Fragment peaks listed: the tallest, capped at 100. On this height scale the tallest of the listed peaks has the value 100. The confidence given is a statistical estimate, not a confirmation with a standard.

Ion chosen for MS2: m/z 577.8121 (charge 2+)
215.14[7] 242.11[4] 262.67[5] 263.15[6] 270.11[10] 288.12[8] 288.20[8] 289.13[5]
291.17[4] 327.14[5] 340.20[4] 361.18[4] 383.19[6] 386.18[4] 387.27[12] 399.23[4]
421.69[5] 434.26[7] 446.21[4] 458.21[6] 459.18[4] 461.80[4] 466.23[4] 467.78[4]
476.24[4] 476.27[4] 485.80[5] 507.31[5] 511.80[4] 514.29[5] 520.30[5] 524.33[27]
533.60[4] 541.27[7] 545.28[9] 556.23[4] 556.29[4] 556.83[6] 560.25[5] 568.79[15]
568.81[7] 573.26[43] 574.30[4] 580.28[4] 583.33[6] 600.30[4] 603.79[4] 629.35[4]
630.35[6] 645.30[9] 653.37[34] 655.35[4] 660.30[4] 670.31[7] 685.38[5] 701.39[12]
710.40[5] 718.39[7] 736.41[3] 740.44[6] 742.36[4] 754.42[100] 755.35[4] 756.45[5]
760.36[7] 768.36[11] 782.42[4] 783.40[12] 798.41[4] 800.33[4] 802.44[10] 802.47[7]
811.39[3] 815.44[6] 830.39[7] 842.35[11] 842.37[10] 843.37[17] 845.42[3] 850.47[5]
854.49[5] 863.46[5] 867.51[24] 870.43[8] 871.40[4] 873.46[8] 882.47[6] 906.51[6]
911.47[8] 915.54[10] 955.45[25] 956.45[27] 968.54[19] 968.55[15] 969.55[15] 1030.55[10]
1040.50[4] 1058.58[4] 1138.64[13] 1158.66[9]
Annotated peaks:
288.20  y_2 +IR
387.27  y_3 +V
524.33  y_4 +H
653.37  y_5 +E
754.42  y_6 +T
867.51  y_7 +L
434.26  y_7^2
968.55  y_8 +T
520.30  y_9^2 +A
288.12  b_3 +DAT
768.36  b_7
736.41  y_6-H2O
850.47  y_7-NH3
476.27  y_8-NH3^2
270.11  b_3-H2O
383.19  b_4-H2O
568.81  parent-H2O^2
969.55  y_8 M+1
Best candidate: DATLTEHVIR (confidence 0.99)
PTMs: none
Formula: C49H83N15O17
Calculated mass: 1153.6091 Da
Error: +0.4 ppm
Matched intensity: 34%
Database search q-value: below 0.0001
Protein match: Serine/threonine-protein phosphatase 2A 56 kDa regulatory subunit beta isoform (PPP2R5B, Q15173)
Location: 309-318
Species: Homo sapiens
Neutral mass: 1153.610 Da
Residues whose order the peaks leave open: I9-R10

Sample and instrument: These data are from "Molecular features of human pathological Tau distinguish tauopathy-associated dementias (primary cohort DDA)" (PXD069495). Sampled organism(s): Homo sapiens. Recorded for this sample: material: cerebral cortex; clinical group: chronic traumatic encephalopathy; extract: sarkosyl-insoluble fraction. The proteins underwent trypsin digestion. Acquisition was done on timsTOF Pro.